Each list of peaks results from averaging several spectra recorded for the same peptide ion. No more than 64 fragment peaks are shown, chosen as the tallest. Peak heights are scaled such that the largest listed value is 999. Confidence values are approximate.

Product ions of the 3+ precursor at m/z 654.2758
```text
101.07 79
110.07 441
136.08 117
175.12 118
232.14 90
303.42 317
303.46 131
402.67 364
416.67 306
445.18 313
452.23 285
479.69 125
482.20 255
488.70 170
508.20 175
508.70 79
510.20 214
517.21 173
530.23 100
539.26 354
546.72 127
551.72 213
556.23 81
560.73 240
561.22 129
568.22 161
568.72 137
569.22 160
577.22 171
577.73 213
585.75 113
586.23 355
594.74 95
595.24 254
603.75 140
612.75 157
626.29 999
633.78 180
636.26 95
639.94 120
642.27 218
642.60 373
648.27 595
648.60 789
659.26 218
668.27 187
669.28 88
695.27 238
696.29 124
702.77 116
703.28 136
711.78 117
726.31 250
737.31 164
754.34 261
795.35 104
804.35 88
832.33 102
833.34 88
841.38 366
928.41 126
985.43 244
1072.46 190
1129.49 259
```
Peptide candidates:
1) Q[-17.0265]SSSHGQHGSGSSQSSGYGR, 99%
Formula: C76H113N29O33
Theoretical neutral mass: 1959.8056 Da
Explained intensity: 73%
Bond coverage: 13 of 19
Explained peaks: imm Q (101.07) | imm H (110.07) | imm Y (136.08) | y_1 (175.12) | y_2 (232.14) | b_8^2 (416.67) | b_9^2 (445.18) | y_4 (452.23) | b_10-H2O^2 (479.69) | a_5 (482.20) | b_10^2 (488.70) | b_11-H2O^2 (508.20) | b_11-NH3^2 (508.70) | b_5 (510.20) | b_11^2 (517.21) | y_5 (539.26) | b_12-H2O^2 (551.72) | y_12-H2O^2 (556.23) | b_12^2 (560.73) | b_12^2+i (561.22) | b_13-H2O^2 (595.24) | y_6 (626.29) | y_13^2 (633.78) | parent-H2O^3 (648.27) | parent-NH3^3 (648.60) | b_14-H2O^2 (659.26) | b_14^2 (668.27) | b_7 (695.27) | b_7+i (696.29) | b_15-H2O^2 (702.77) | b_15-NH3^2 (703.28) | b_15^2 (711.78) | y_15^2 (726.31) | y_7-NH3 (737.31) | y_7 (754.34) | a_8 (804.35) | b_8 (832.33) | b_8+i (833.34) | y_8 (841.38) | y_9 (928.41) | y_10 (985.43) | y_11 (1072.46) | y_12 (1129.49)

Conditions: In terms of species, the sample is from Escherichia coli. The peptide ions were fragmented by HCD.